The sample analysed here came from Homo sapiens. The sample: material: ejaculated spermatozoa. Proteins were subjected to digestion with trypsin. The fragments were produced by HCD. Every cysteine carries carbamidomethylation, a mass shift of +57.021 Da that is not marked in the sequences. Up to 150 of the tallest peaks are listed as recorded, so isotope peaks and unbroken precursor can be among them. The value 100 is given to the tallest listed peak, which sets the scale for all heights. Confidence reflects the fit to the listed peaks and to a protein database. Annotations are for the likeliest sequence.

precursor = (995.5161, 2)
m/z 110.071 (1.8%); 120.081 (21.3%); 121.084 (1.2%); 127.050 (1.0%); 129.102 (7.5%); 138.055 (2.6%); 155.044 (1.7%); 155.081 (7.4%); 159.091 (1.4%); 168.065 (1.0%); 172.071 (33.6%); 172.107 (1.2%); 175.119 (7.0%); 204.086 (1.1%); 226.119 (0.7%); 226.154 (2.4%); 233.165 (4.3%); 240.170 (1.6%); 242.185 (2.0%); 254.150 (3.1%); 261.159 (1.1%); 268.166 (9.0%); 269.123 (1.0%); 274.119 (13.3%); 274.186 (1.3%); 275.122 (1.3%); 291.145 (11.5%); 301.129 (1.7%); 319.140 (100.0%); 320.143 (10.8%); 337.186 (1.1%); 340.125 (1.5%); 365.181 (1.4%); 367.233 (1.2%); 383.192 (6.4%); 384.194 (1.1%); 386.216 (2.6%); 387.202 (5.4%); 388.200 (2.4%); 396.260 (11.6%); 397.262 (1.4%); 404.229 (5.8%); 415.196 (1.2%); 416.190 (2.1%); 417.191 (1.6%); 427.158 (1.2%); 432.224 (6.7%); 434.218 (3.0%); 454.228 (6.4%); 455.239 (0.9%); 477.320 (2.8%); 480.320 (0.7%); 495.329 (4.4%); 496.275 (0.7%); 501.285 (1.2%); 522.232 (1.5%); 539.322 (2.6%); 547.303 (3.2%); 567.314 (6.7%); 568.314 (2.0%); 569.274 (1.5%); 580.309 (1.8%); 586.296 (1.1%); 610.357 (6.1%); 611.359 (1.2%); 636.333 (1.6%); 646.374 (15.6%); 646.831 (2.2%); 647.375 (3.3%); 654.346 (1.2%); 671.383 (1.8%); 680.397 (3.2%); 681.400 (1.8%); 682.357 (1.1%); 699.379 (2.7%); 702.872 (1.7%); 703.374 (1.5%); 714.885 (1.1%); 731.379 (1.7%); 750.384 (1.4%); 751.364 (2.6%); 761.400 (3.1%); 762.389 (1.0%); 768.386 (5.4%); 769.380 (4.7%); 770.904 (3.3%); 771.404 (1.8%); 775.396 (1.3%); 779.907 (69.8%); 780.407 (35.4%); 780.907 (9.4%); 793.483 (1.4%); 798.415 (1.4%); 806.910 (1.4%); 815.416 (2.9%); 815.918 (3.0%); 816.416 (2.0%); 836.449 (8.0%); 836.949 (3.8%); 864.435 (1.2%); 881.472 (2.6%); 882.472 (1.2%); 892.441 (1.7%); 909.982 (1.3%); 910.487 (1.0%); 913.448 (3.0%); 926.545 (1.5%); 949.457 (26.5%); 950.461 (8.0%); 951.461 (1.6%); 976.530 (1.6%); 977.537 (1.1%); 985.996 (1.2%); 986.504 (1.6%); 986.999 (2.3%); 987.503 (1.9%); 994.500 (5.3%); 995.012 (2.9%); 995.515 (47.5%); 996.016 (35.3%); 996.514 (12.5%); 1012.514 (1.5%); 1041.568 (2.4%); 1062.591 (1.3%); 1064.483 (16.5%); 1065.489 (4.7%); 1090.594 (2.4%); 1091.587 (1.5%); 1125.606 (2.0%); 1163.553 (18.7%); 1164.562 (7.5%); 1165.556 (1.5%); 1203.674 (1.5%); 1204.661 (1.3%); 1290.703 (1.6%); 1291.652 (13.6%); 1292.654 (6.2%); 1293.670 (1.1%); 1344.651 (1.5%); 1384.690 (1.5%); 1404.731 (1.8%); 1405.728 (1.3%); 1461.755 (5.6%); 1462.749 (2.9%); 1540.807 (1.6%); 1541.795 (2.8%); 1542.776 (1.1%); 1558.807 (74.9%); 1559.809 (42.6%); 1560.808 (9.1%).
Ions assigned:
- 120.081: imm(F)
- 121.084: imm(F) 13C
- 155.044: b2-NH3
- 155.081: int. PG
- 172.071: b2
- 175.119: y1
- 233.165: int. FI-CO
- 242.185: int. LK
- 261.159: int. FI
- 268.166: int. IPG
- 274.186: y2
- 291.145: a3
- 301.129: b3-H2O
- 319.140: b3
- 320.143: b3 13C
- 396.260: int. PGLK
- 397.262: int. PGLK 13C
- 404.229: a4
- 415.196: b4-NH3
- 432.224: b4
- 434.218: y3
- 495.329: int. PGLKV
- 547.303: y4
- 569.274: b6-NH3
- 586.296: b6
- 610.357: int. PGLKVD
- 611.359: int. PGLKVD 13C
- 646.374: y5
- 647.375: y5 13C
- 671.383: a7
- 682.357: b7-NH3
- 699.379: b7
- 702.872: y12(2+)
- 703.374: y12(2+) 13C
- 731.379: y13(2+)
- 761.400: y6
- 770.904: y14-H2O(2+)
- 771.404: y14-H2O(2+) 13C
- 779.907: y14(2+)
- 780.407: y14(2+) 13C
- 780.907: y14(2+) 13C2
- 836.449: y15(2+)
- 836.949: y15(2+) 13C
- 892.441: y7
- 909.982: y16(2+)
- 910.487: y16(2+) 13C
- 926.545: b9
- 949.457: y8
- 950.461: y8 13C
- 951.461: y8 13C2
- 986.504: p-H2O(2+)
- 986.999: p-NH3(2+)
- 987.503: p-NH3(2+) 13C
- 995.515: p(2+)
- 996.016: p(2+) 13C
- 996.514: p(2+) 13C2
- 1041.568: b10
- 1064.483: y9
- 1065.489: y9 13C
- 1163.553: y10
- 1164.562: y10 13C
- 1165.556: y10 13C2
- 1291.652: y11
- 1292.654: y11 13C
- 1344.651: b13
- 1404.731: y12
- 1405.728: y12 13C
- 1461.755: y13
- 1462.749: y13 13C
- 1540.807: y14-H2O
- 1558.807: y14
- 1559.809: y14 13C
- 1560.808: y14 13C2
Rank 1: GNFIPGLKVDGMDVLCVR [99%]
Precursor error: +0.0 ppm; Backbone bonds with an ion: 16 of 17; Taxon: Homo sapiens; Residues the ladder does not order: G1-N2